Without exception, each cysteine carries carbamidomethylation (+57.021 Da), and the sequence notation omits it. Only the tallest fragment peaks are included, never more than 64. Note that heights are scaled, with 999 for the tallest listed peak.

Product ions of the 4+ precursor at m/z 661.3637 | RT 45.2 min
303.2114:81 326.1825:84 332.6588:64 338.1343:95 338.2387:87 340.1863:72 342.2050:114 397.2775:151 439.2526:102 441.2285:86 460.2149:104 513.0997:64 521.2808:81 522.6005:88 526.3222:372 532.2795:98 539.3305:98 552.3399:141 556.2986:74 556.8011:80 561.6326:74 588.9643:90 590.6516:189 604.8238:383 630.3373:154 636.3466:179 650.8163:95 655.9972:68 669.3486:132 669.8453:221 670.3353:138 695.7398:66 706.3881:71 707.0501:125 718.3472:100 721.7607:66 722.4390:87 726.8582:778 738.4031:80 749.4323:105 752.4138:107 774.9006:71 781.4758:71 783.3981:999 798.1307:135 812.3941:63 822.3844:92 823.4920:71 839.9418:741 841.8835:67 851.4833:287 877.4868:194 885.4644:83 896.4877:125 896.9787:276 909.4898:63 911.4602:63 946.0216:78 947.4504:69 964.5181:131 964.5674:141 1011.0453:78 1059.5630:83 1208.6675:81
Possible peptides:
  VLALEPEVILLDEPFSQIDAFRK, 0.99
Modified residues: none | Molecular formula: C123H196N28O36 | Calculated monoisotopic mass: 2641.4367 Da | Precursor error: -4.2 ppm | Share of listed intensity explained: 62% | Backbone bonds with an ion: 15 of 22 | Source protein: ABC transporter-like protein (fbpC2, A0A1G5JDT3) | Position in protein: 147-169 | Residues whose order the peaks leave open: V1-L4, P6-E7, D19-F21, R22-K23
Annotated peaks:
303.2114 81 y2
326.1825 84 ?
332.6588 64 ?
338.1343 95 ?
338.2387 87 ?
340.1863 72 internal LEP
342.2050 114 ?
397.2775 151 b4
439.2526 102 y7²⁺
441.2285 86 ?
460.2149 104 internal PFSQ
513.0997 64 ?
521.2808 81 ?
522.6005 88 y13³⁺
526.3222 372 b5
532.2795 98 ?
539.3305 98 ?
552.3399 141 internal PEVIL
556.2986 74 y9²⁺
556.8011 80 y9²⁺ iso1
561.6326 74 ?
588.9643 90 ?
590.6516 189 ?
604.8238 383 y10²⁺
630.3373 154 ?
636.3466 179 y5
650.8163 95 ?
655.9972 68 ?
669.3486 132 y11²⁺
669.8453 221 ?
670.3353 138 ?
695.7398 66 ?
706.3881 71 y18³⁺
707.0501 125 ?
718.3472 100 y12-NH3²⁺
721.7607 66 ?
722.4390 87 ?
726.8582 778 y12²⁺
738.4031 80 ?
749.4323 105 y6
752.4138 107 b7
774.9006 71 ?
781.4758 71 ?
783.3981 999 y13²⁺
798.1307 135 ?
812.3941 63 ?
822.3844 92 ?
823.4920 71 a8
839.9418 741 y14²⁺
841.8835 67 ?
851.4833 287 b8
877.4868 194 y7
885.4644 83 ?
896.4877 125 y15²⁺
896.9787 276 ?
909.4898 63 ?
911.4602 63 ?
946.0216 78 y16²⁺
947.4504 69 ?
964.5181 131 y8
964.5674 141 b9
1011.0453 78 ?
1059.5630 83 ?
1208.6675 81 ?

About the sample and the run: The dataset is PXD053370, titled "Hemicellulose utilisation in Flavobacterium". The sample analysed here came from Flavobacterium sp. F52. Conditions of this sample: strain: DSM2064 (UW101); material: whole cells; medium: minimal A medium with xyloglucan. Proteolysis was carried out with trypsin. The instrument used was Orbitrap Fusion.